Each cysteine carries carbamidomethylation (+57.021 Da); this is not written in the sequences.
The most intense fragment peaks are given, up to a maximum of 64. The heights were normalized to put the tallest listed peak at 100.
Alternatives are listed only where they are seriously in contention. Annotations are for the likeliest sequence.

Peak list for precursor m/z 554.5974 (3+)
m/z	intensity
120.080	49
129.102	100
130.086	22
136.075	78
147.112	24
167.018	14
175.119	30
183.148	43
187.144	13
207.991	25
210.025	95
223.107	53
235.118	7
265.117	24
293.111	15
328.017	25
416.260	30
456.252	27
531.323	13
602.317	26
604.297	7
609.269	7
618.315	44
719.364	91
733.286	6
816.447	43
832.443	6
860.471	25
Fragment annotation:
mz,ion
175.12,y1
416.26,y4
456.25,y9-H2O²⁺
618.32,y6
719.36,y7
733.29,b7
832.44,y8
Likeliest peptide: TNEEGMAPLTSDAVAR (90%)
Mods: none
Molecular formula: C67H112N20O27S
Calculated mass: 1660.7726 Da
Precursor mass error: -1.4 ppm
Intensity explained: 25%
From protein: endopeptidase La (PP_0680, Q88Q18)
Species: Pseudomonas putida
Order taken from the database: T1-A7, S11-D12, A13-A15

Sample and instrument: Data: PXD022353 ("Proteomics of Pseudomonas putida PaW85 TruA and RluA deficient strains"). Species of origin: Pseudomonas putida KT2440. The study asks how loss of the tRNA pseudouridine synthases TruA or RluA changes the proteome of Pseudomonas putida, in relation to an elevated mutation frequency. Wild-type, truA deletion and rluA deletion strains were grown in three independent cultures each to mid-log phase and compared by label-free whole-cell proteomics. Sample conditions: strain: PaW85 (KT2440 isogenic); material: whole cells; genotype: wild type; medium: M9 glucose + casamino acids; time: mid-log phase. The proteins were cleaved with trypsin. Acquired on LTQ Orbitrap XL.